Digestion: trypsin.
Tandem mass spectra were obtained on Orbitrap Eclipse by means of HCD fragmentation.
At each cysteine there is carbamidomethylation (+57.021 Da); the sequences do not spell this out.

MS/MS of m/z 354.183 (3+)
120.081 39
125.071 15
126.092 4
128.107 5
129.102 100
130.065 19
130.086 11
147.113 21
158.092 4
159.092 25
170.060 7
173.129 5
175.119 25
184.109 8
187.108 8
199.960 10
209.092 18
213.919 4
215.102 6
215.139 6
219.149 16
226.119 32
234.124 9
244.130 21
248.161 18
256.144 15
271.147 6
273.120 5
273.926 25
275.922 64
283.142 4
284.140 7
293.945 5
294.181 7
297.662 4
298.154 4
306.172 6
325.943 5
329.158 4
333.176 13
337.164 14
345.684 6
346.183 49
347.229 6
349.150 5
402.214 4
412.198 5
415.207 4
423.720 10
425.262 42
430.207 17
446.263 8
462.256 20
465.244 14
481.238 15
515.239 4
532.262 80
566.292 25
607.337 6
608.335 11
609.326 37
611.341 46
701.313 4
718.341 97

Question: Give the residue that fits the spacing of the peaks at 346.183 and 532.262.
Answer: The interval measures 186.079 and matches tryptophan (W), residue mass 186.079.

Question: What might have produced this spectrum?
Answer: VDKWWGNR
Chance of being right: 99%

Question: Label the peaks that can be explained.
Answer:
158.092  y1-NH3
159.092  Imm-W
175.119  y1
187.108  a2
215.102  b2
329.158  y3-NH3
346.183  y3
415.207  y6-NH3^2
423.720  y6^2
430.207  int DKW
481.238  y7^2
515.239  y4-NH3
532.262  y4
701.313  y5-NH3
718.341  y5

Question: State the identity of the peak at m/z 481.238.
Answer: That peak, m/z 481.238, is y7^2: the last 7 residues (DKWWGNR), charge 2+.